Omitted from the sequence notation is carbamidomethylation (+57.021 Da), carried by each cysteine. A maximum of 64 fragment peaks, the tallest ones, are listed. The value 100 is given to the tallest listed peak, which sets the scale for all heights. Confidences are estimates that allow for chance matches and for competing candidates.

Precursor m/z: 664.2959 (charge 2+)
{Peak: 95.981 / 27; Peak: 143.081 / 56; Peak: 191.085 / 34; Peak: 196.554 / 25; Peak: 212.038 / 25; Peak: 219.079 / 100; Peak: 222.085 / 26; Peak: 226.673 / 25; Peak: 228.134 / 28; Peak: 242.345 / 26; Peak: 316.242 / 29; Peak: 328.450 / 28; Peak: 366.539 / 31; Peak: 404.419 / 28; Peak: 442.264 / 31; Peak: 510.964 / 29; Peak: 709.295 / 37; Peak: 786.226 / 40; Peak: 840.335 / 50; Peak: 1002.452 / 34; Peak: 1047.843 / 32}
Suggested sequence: SMVAVMDSDSTGK [fairly confident, 90%]
Modified residues: none
Formula: C52H90N14O22S2
Error: -1.7 ppm
Intensity explained: 30%
Bonds covered: 3 of 12
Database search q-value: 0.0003
Observed mass: 1326.577 Da
Residues the ladder does not order: S1-M2, V3-V5, D7-K13
Annotation:
b2 219.079
y8 840.335
y7 709.295
a2 191.085

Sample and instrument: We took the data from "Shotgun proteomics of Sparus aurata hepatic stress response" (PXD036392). This sample is of Sparus aurata origin. Recorded for this sample: material: liver; trial: net handling; time: 45 days. Protease for the digest: trypsin. Measured on Q Exactive.